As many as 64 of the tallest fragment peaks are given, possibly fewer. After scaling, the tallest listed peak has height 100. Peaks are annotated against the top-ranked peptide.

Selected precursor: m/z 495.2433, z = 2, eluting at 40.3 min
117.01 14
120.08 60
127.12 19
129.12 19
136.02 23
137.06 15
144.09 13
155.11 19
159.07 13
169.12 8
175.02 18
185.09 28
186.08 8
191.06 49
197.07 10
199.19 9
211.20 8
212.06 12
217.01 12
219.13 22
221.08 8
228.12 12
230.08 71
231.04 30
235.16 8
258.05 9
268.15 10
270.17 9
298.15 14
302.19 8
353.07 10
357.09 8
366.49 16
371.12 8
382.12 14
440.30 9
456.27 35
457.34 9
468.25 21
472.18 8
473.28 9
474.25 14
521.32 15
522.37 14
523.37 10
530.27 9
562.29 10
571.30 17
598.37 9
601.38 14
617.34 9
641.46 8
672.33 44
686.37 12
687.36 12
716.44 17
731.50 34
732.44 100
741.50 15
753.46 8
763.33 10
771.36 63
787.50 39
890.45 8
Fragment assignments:
mz,ion
155.11,y1
270.17,y2
456.27,y3
571.30,y4
672.33,y5
771.36,y6
219.13,b2
753.46,y6-H2O
191.06,a2
120.08,imm. F
159.07,imm. W
457.34,y3 isotope
Match: AFVTDWDK[Label:13C(6)15N(2)], probability 99%
PTMs: a heavy SILAC label on K8; Formula: C40[13C]6H64N8[15N]2O14; Matched intensity: 29%; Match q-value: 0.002; Protein match: ATPase family AAA domain-containing protein 3A (ATAD3A, Q9NVI7); Location: 239-246; Observed mass: 988.472 Da; Residues the ladder does not order: A1-F2

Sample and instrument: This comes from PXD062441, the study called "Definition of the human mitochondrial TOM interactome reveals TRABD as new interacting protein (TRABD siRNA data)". Organism(s): Homo sapiens. Recorded for this sample: strain: HEK293 Flp-In T-REx; material: whole cell lysate; medium: SILAC DMEM high glucose with 10% dialyzed FBS; time: 72 h after siRNA transfection; silac mix: TRABD siRNA versus non-targeting siRNA. Enzyme: trypsin. Spectra from Orbitrap Ascend, fragmentation method HCD. Low-resolution MS/MS; allow 0.5 m/z on fragment masses.